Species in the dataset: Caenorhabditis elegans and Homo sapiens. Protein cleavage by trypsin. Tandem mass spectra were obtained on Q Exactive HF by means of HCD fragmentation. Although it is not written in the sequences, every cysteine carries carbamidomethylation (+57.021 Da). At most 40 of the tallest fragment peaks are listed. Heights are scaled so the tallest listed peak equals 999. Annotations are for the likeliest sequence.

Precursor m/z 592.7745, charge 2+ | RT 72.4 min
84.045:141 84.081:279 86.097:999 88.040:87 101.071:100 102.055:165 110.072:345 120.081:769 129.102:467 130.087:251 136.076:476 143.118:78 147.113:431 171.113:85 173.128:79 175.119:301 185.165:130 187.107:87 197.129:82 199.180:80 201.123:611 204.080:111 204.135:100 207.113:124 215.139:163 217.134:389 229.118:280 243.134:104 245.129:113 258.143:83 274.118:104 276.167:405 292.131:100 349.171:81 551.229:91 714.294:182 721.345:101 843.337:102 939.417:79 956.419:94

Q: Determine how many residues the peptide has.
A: Residue count: 10.

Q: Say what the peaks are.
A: {"147.113": "y1 +K", "349.171": "y3 +SD", "551.229": "y5 +SD", "714.294": "y6 +Y", "843.337": "y7 +E", "956.419": "y8 +L", "229.118": "b2 +DL", "721.345": "b6", "129.102": "y1-H2O", "130.087": "y1-NH3", "88.040": "a1", "201.123": "a2", "215.139": "int LE-CO", "243.134": "int LE", "84.045": "E-H2O immonium", "84.081": "K-NH3 immonium", "86.097": "L/I immonium", "102.055": "E immonium", "136.076": "Y immonium"}

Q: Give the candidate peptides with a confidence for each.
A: DLLEYSDSDK, probability 90%

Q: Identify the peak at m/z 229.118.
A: Identity of m/z 229.118: b2 - the first 2 residues (DL), charge 1+.

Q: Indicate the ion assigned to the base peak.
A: The annotation at m/z 86.097 is L/I immonium, which stands for the immonium ion of leucine or isoleucine.

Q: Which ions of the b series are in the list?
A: b2 and b6.